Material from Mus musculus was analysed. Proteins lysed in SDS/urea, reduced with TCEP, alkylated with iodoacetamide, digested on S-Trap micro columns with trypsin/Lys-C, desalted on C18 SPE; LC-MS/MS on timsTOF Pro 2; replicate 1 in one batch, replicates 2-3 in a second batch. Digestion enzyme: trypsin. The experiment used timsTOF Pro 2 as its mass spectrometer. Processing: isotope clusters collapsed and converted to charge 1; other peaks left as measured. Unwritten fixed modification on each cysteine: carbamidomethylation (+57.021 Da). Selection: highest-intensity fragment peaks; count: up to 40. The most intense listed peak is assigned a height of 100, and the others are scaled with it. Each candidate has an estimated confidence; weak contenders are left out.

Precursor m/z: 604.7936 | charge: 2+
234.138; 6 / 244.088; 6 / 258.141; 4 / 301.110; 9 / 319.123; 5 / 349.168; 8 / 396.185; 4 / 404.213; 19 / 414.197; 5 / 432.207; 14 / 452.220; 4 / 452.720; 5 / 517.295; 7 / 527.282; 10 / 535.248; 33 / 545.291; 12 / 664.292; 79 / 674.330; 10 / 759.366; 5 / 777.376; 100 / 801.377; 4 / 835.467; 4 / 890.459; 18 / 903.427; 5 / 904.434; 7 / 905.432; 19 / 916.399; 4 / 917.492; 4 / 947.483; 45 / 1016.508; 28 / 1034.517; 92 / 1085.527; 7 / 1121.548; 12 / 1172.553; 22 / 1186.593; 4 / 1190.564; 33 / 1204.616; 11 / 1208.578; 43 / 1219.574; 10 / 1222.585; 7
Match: SSSGLLEWDSK
Confidence in the match: 99%
Modified residues: none
Formula: C52H81N13O20
Error: +0.5 ppm
Intensity explained: 76%
Bonds covered: 8 of 10
Species: Mus musculus
Observed mass: 1207.573 Da
Order not shown by the fragments: D9-K11
Peaks accounted for:
234.138; 6 ? / 244.088; 6 ? / 258.141; 4 ? / 301.110; 9 b4-H2O / 319.123; 5 b4 / 349.168; 8 y3 / 396.185; 4 ? / 404.213; 19 a5 / 414.197; 5 b5-H2O / 432.207; 14 b5 / 452.220; 4 ? / 452.720; 5 ? / 517.295; 7 a6 / 527.282; 10 b6-H2O / 535.248; 33 y4 / 545.291; 12 b6 / 664.292; 79 y5 / 674.330; 10 b7 / 759.366; 5 y6-H2O / 777.376; 100 y6 / 801.377; 4 ? / 835.467; 4 ? / 890.459; 18 y7 / 903.427; 5 ? / 904.434; 7 ? / 905.432; 19 ? / 916.399; 4 ? / 917.492; 4 ? / 947.483; 45 y8 / 1016.508; 28 y9-H2O / 1034.517; 92 y9 / 1085.527; 7 ? / 1121.548; 12 y10 / 1172.553; 22 ? / 1186.593; 4 ? / 1190.564; 33 ? / 1204.616; 11 ? / 1208.578; 43 parent / 1219.574; 10 ? / 1222.585; 7 ?